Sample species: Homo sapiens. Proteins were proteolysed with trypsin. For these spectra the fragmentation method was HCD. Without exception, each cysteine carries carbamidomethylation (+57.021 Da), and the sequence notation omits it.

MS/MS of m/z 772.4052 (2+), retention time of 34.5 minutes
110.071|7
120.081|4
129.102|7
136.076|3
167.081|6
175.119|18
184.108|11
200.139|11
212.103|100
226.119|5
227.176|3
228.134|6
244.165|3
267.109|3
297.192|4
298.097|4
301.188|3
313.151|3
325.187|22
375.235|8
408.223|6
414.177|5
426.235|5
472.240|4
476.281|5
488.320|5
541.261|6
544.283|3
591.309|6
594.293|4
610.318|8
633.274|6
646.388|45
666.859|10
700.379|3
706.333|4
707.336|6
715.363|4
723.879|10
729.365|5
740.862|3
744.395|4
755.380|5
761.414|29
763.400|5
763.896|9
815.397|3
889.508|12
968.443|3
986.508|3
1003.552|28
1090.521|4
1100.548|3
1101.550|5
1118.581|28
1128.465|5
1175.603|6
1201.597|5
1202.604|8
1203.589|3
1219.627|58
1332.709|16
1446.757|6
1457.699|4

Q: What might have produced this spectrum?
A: PNITDNKDGTITVR (99%)

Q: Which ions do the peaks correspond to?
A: 212.103 (b2) | 1219.627 (y11) | 646.388 (y6) | 761.414 (y7) | 1003.552 (y9) | 1118.581 (y10) | 325.187 (b3) | 175.119 (y1) | 1332.709 (y12) | 889.508 (y8) | 200.139 (int NI-CO) | 184.108 (a2) | 723.879 (y13^2) | 666.859 (y12^2) | 763.896 (prec-NH3^2) | 610.318 (y11^2) | 375.235 (y3) | 1202.604 (y11-NH3) | 228.134 (int NI) | 1446.757 (y13) | 408.223 (b4-H2O) | 541.261 (b5) | 426.235 (b4) | 1101.550 (y10-NH3) | 488.320 (y4) | 763.400 (prec-H2O^2) | 297.192 (a3) | 744.395 (y7-NH3) | 715.363 (y13-NH3^2)

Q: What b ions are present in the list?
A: b2, b3, b4 and b5.

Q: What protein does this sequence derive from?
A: Filamin-C (FLNC, Q14315), residues 1812 to 1825.